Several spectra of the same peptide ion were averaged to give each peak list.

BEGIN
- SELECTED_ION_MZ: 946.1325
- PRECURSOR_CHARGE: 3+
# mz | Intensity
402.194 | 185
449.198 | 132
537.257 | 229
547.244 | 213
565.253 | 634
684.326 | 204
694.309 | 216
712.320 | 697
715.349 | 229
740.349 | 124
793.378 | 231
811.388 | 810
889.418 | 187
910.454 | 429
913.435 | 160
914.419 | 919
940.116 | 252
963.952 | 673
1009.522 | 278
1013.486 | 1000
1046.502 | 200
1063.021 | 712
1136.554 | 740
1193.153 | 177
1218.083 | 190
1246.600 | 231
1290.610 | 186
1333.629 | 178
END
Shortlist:
1. VASSGYFVVVPDLFHGDPYAPENVEK, probability 90%
Modified residues: none
Chemical formula: C132H190N30O40
Monoisotopic mass: 2835.3756 Da
Intensity explained: 93%
Residues whose order the peaks leave open: V1-A2, P11-D17, P18-A20, P21-K26
Interpreted peaks: 402.194 (b5), 537.257 (a6), 547.244 (b6-H2O), 565.253 (b6), 684.326 (a7), 694.309 (b7-H2O), 712.320 (b7), 715.349 (y6), 793.378 (b8-H2O), 811.388 (b8), 889.418 (y24+++), 910.454 (b9), 914.419 (y16++), 940.116 (p-H2O+++), 963.952 (y17++), 1009.522 (b10), 1013.486 (y18++), 1046.502 (y9), 1063.021 (y19++), 1136.554 (y20++), 1218.083 (y21++), 1246.600 (y22++), 1333.629 (y24++)

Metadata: The sample analysed here came from Zea mays. Peptides were fragmented with CID.